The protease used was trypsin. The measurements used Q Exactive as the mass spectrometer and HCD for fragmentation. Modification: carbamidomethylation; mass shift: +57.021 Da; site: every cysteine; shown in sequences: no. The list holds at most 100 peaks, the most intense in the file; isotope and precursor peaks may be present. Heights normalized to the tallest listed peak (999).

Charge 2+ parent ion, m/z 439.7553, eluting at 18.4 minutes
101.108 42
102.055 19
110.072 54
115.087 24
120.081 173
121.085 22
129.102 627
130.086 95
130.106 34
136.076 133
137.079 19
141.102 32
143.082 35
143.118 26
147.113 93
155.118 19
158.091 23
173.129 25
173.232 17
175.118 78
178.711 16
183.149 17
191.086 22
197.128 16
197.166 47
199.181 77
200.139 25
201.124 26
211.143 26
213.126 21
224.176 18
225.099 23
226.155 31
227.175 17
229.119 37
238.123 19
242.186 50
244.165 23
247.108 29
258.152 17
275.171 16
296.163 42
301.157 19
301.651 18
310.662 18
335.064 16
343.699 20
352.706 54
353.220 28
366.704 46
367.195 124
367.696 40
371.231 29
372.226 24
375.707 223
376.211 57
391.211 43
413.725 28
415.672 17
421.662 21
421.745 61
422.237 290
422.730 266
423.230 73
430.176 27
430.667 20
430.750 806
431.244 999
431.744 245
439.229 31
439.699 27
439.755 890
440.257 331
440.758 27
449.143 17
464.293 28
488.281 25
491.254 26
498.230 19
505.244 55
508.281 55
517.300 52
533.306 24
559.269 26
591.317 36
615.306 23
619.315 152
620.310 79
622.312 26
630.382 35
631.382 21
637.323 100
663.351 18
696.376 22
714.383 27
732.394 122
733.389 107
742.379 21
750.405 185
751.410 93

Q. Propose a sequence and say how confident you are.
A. KLETM(ox)IK
Certainty: highly likely, 95%

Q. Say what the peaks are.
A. [(101.108, "a1"), (102.055, "Imm-E"), (129.102, "y1-H2O"), (130.086, "y1-NH3"), (130.106, "y1-H2O isotope"), (147.113, "y1"), (224.176, "b2-H2O"), (242.186, "b2"), (301.157, "b5-H2O²⁺"), (301.651, "b5-NH3²⁺"), (353.220, "b3-H2O"), (366.704, "b6²⁺"), (367.195, "y6-NH3²⁺"), (367.696, "y6-NH3²⁺ isotope"), (371.231, "b3"), (375.707, "y6²⁺"), (376.211, "y6²⁺ isotope"), (430.750, "parent-H2O²⁺"), (431.244, "parent-NH3²⁺"), (431.744, "parent-NH3²⁺ isotope"), (439.755, "parent²⁺"), (440.257, "parent²⁺ isotope"), (440.758, "parent²⁺ 2nd isotope"), (491.254, "y4-NH3"), (508.281, "y4"), (591.317, "a5"), (619.315, "b5"), (637.323, "y5"), (714.383, "b6-H2O"), (732.394, "b6"), (733.389, "y6-NH3"), (750.405, "y6"), (751.410, "y6 isotope")]

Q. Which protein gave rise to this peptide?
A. Transaldolase (LOC106587773, A0ABM3E089), residues 322 to 328 (shared; other genes: 1).

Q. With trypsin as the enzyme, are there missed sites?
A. 1, namely after K1.